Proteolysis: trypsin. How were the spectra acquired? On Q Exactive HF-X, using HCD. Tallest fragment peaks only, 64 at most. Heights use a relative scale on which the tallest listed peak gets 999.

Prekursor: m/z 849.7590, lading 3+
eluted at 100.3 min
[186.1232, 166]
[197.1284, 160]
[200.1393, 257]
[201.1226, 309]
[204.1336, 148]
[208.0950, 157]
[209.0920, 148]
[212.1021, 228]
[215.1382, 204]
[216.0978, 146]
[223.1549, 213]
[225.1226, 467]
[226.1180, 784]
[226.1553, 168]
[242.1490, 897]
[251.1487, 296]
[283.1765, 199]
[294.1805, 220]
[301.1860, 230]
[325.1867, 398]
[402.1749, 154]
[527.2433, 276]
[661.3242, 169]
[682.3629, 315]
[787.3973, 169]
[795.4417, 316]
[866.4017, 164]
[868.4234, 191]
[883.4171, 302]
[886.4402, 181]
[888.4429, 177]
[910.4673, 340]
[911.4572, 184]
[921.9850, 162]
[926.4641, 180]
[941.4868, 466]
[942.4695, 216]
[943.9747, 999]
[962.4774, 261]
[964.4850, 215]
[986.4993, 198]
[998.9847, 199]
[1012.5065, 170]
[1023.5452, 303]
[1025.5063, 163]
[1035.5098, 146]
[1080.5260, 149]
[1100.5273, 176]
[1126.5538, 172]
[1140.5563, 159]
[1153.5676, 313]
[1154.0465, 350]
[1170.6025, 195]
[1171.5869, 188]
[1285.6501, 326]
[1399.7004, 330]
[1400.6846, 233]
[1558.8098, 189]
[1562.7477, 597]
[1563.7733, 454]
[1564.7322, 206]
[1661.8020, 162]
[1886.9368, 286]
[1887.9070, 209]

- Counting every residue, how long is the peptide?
  Its length is 21 residues.

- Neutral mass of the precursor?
  The expression (m/z − 1.00728) × 3 evaluates to 2546.255 Da.

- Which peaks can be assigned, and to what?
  [(294.1805, "y2"), (682.3629, "y5"), (795.4417, "y6"), (910.4673, "y7"), (1023.5452, "y8"), (1170.6025, "y9"), (1285.6501, "y10"), (1399.7004, "y11"), (1562.7477, "y12"), (1661.8020, "y13"), (1886.9368, "y15"), (943.9747, "y15(2+)"), (1153.5676, "y19(2+)"), (242.1490, "b2"), (661.3242, "b6"), (886.4402, "b8"), (998.9847, "y16-H2O(2+)"), (225.1226, "b2-NH3"), (868.4234, "b8-H2O"), (325.1867, "int(PQV)")]

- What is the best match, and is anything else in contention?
  LQFGSQPQVYNDFLDIMKEFK
Estimated confidence: very strong, 99%
Competing matches: none